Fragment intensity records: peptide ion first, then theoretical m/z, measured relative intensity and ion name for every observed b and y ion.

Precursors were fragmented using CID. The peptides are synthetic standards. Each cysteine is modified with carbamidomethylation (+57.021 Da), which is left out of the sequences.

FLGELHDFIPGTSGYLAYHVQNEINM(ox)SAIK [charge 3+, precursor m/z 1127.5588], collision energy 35
418.2660	3	y4
447.2238	2	b4
560.3079	2	b5
565.3014	1	y5
679.3444	4	y6
697.3668	8	b6
700.3536	6	y12^2+
736.3644	1	b14^2+
781.8852	2	y13^2+
792.4284	6	y7
812.3937	14	b7
817.8961	5	b15^2+
873.9458	3	y15^2+
874.4381	2	b16^2+
909.9567	4	b17^2+
921.4710	5	y8
955.4775	3	y16^2+
959.4622	17	b8
983.9882	4	y17^2+
991.4883	3	b18^2+
1027.5043	6	y18^2+
1035.5139	10	y9
1060.0178	18	b19^2+
1072.5463	68	b9
1106.5388	100	y20^2+
1109.5520	28	b20^2+
1155.0652	97	y21^2+
1163.5725	12	y10
1169.5990	1	b10
1173.5813	9	b21^2+
1211.6072	18	y22^2+
1226.6205	2	b11
1230.6028	8	b22^2+
1262.6409	15	y11
1285.1414	19	y23^2+
1295.1240	12	b23^2+
1327.6681	2	b12
1342.6549	27	y24^2+
1351.6661	16	b24^2+
1399.6998	17	y12
1408.6876	7	b25^2+
1411.1843	28	y25^2+
1414.7002	2	b13
1467.7263	5	y26^2+
1471.7216	1	b14
1482.2053	2	b26^2+
1525.7213	2	b27^2+
1561.2399	10	b28^2+
1562.7632	8	y13
1617.7819	8	b29^2+
1633.8003	5	y14
1634.7849	5	b15
1746.8843	2	y15
1747.8690	2	b16
1818.9061	4	b17
1981.9695	3	b18

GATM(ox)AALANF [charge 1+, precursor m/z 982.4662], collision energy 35
448.1860	5	b5
519.2231	13	b6
535.2875	3	y5
606.3246	5	y6
632.3073	55	b7
703.3444	100	b8
753.3600	11	y7
817.3873	49	b9
854.4077	9	y8

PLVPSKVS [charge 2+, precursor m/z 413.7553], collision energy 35
205.1183	6	y2
211.1441	61	b2
308.6869	4	y6^2+
310.2125	55	b3
311.6998	8	b6^2+
333.2133	2	y3
361.2340	17	b7^2+
407.2653	3	b4
494.2973	1	b5
517.2980	100	y5
616.3665	54	y6
622.3923	7	b6
721.4607	2	b7
729.4505	3	y7

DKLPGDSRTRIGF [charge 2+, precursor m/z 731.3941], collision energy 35
357.2133	3	b3
418.7405	8	y7^2+
511.2875	2	b5
553.2911	12	y10^2+
563.8018	3	b10^2+
593.3406	2	y5
609.8331	8	y11^2+
626.3144	8	b6
648.8546	4	b12^2+
673.8806	100	y12^2+
713.3464	7	b7
836.4737	22	y7
1105.5748	3	y10

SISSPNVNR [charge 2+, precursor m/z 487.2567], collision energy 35
201.1234	25	b2
288.1554	6	b3
289.1619	4	y2
300.1666	6	y5^2+
375.1874	3	b4
387.1987	16	y7^2+
443.7407	1	y8^2+
599.3260	24	y5
685.3515	2	b7
686.3580	13	y6
773.3900	100	y7

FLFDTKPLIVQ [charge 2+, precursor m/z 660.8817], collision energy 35
246.1448	47	y2
261.1598	38	b2
376.7025	34	b6^2+
399.7578	6	y7^2+
408.2282	9	b3
457.2713	3	y8^2+
523.2551	22	b4
530.8055	28	y9^2+
538.3130	16	b9^2+
569.3657	100	y5
587.3475	34	y10^2+
624.3028	69	b5
697.4607	16	y6
752.3978	28	b6
798.5084	19	y7
913.5353	34	y8
962.5346	12	b8
1060.6038	69	y9
1075.6187	84	b9
1174.6870	78	b10

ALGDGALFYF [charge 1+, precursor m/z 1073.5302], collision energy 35
329.1496	2	y2
357.1768	3	b4
414.1983	4	b5
476.2180	6	y3
485.2354	7	b6
589.3021	6	y4
598.3195	20	b7
660.3392	1	y5
717.3607	21	y6
745.3879	71	b8
889.4091	26	y8
908.4512	100	b9